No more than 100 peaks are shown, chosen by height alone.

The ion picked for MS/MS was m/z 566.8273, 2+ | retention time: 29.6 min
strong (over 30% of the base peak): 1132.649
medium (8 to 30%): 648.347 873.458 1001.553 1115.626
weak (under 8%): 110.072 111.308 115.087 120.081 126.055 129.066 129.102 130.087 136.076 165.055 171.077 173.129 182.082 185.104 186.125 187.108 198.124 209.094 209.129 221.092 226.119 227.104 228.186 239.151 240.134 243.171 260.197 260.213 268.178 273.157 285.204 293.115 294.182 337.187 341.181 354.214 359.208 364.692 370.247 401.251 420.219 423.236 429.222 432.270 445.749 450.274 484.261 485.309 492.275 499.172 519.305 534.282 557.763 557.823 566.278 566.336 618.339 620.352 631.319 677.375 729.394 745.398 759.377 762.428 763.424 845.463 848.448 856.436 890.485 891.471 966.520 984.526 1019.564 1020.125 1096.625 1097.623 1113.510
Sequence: KRFSEPQKL, very high, 99%
PTMs: none; Calculated mass: 1131.6400 Da; Explained intensity: 78%; Backbone bonds with an ion: 7 of 8; Precursor neutral mass: 1131.640 Da; Order taken from the database: K1-R2
Fragment ions: imm. F 120.081, y2-NH3+ 243.171, y2+ 260.197, b2-NH3+ 268.178, b2+ 285.204, PQK internal 354.214, b6-NH3++ 364.692, y3-H2O+ 370.247, b3+ 432.270, y4+ 485.309, b8-H2O++ 492.275, b4+ 519.305, precursor-H2O++ 557.823, a5+ 620.352, b5-NH3+ 631.319, b5+ 648.347, b6+ 745.398, a7+ 845.463, y7+ 848.448, b7-NH3+ 856.436, b7+ 873.458, b8-NH3+ 984.526, b8+ 1001.553, precursor+ 1132.649

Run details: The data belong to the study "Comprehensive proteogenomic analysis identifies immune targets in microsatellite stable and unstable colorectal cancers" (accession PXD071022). Derived from Homo sapiens. Conditions of this sample: material: primary tumor tissue (colon); clinical group: colorectal adenocarcinoma; extract: HLA class I peptides (W6/32 immunoprecipitation). Digestion: none; peptides measured without protease treatment. For these measurements the instrument was Orbitrap Ascend.